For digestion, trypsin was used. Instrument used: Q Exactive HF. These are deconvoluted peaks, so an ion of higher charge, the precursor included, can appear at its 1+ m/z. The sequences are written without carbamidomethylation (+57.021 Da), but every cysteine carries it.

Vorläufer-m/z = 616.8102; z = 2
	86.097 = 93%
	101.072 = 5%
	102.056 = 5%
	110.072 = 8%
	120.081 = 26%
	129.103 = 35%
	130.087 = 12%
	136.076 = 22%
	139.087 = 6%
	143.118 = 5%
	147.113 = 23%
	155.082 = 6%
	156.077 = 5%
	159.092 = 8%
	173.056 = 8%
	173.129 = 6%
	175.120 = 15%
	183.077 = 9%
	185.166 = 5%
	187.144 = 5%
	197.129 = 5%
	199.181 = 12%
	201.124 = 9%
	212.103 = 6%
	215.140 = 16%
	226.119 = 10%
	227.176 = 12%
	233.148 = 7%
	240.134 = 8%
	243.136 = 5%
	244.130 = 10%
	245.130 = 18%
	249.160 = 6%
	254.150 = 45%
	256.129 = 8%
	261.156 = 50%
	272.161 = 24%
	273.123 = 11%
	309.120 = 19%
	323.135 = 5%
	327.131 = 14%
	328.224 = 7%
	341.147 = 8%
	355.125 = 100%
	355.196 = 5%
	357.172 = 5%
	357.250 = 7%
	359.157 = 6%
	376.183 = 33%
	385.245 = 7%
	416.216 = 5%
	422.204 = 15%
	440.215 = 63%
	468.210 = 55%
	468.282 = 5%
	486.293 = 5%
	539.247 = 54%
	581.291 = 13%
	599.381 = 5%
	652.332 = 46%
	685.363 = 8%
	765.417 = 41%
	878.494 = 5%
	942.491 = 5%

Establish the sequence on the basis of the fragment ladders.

The precursor m/z of 616.8102 at charge 2+ translates to a neutral mass of 1231.606 Da.

y series, C-terminal residue first, counted from water plus a proton (19.018):
y1 147.113: +128.095 = K
y2 261.156: +114.043 = N
y3 376.183: +115.027 = D
y4 539.247: +163.064 = Y
y5 652.332: +113.085 = L/I
y6 765.417: +113.085 = L/I
y7 878.494: +113.077 = L/I
The gap from the last y ion to the whole peptide (MH+) is 354.12, which corresponds to an unresolved gap

Take a proton (1.007) as the start and read the b series from the N-terminus:
b(n) 183.077: +182.070 = an unresolved gap
b(n) 355.125: +172.048 = possibly D + G (order not shown)
b(n) 468.210: +113.085 = L/I
b(n) 581.291: +113.081 = L/I

That gives [182.070][172.048]LLLYDNK; these steps do not settle the rest. Any L could be I.

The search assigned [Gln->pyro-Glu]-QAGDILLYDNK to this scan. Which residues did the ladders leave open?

182.070 Da is [Gln->pyro-Glu]-QA, whose residues add up to 182.069.
172.048 Da is GD, whose residues add up to 172.048.
The peptide's calculated mass is 1231.608 Da.

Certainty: 99%
Explained peaks:
ion	m/z
y1+	147.113
y2+	261.156
y3+	376.183
y4+	539.247
y5+	652.332
y6+	765.417
y7+	878.494
b2+	183.077
b4+	355.125
b5+	468.210
b6+	581.291
y1-H2O+	129.103
y1-NH3+	130.087
y2-NH3+	244.130
y3-NH3+	359.157
a2+	155.082
a3+	212.103
a4+	327.131
a5+	440.215
internal GD	173.056
internal IL-CO	199.181
internal IL	227.176
imm L/I	86.097
imm Q	101.072
imm Y	136.076